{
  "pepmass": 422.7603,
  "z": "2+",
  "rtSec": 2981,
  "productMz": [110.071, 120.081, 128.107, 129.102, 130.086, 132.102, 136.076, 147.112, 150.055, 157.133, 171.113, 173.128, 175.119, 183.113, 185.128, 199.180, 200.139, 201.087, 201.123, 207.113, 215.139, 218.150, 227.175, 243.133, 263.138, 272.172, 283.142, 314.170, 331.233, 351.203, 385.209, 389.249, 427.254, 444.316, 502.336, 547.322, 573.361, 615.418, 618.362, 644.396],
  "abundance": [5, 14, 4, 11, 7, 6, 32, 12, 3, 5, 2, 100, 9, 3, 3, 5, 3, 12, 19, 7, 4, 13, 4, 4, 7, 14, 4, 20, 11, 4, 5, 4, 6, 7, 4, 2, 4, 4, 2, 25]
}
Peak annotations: y1 (147.112); y2 (218.150); y3 (331.233); y4 (444.316); y5 (573.361); y6 (644.396); b2 (201.123); y1-H2O (129.102); y1-NH3 (130.086); y2-H2O (200.139); b2-H2O (183.113); a2 (173.128); internal LA-CO (157.133); internal LA (185.128); internal IL-CO (199.180); internal AE (201.087); internal EI-CO (215.139); internal IL (227.175); internal EI (243.133); internal LAE (314.170); internal LAEI (427.254)
ID: SLAEILAK 0.99
PTMs: none; Calculated mass: 843.5066 Da; Precursor mass error: -0.6 ppm; Share of listed intensity explained: 68%; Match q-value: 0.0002; Protein's organism: Drosophila melanogaster; Observed mass: 843.506 Da; Peptide ends: one end was not made by the enzyme; Residues whose order the peaks leave open: S1-L2

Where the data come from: Source organism: Drosophila melanogaster. The proteins had been digested by trypsin. The mass spectrometer used was Q Exactive, with HCD as the fragmentation method.